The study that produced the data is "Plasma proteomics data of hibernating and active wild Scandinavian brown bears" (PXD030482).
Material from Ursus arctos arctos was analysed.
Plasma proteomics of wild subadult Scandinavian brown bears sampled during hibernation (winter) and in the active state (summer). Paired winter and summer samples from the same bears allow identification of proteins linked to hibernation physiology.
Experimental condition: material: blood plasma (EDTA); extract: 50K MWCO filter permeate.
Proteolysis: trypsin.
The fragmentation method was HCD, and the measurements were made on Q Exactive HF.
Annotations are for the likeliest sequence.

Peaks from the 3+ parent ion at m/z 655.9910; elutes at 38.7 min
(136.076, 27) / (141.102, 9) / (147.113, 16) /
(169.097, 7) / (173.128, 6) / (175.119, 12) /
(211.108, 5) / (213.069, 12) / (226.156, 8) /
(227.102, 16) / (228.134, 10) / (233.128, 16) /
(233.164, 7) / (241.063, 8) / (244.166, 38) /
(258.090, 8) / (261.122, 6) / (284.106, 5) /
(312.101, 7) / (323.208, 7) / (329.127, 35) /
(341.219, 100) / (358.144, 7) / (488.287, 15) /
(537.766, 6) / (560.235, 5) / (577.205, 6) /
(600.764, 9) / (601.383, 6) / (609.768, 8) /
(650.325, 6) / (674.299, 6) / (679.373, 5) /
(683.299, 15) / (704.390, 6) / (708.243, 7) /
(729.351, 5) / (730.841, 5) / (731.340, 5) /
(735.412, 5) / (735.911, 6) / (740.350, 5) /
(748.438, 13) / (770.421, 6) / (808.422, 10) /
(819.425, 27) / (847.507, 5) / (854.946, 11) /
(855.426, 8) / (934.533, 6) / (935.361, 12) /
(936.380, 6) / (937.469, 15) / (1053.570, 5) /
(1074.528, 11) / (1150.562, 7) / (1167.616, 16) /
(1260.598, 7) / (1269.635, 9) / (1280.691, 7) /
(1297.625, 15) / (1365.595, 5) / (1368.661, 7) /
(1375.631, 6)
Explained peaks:
141.10: internal PA-CO
147.11: y1
169.10: internal PA
226.16: y2-H2O
228.13: internal LGG
244.17: y2
258.09: b2
323.21: y3-H2O
329.13: b3
341.22: y3
488.29: y4
577.21: b5
708.24: b6
748.44: y6
819.43: y15++
847.51: y7
854.95: y16++
934.53: y8
1365.60: b13
Match: C(+57.02)PAPEMLGGPSVFIFPPK and a sodium ion in place of a proton (+21.982 Da), position not fixed by the fragments [high]
Observed mass: 1964.951 Da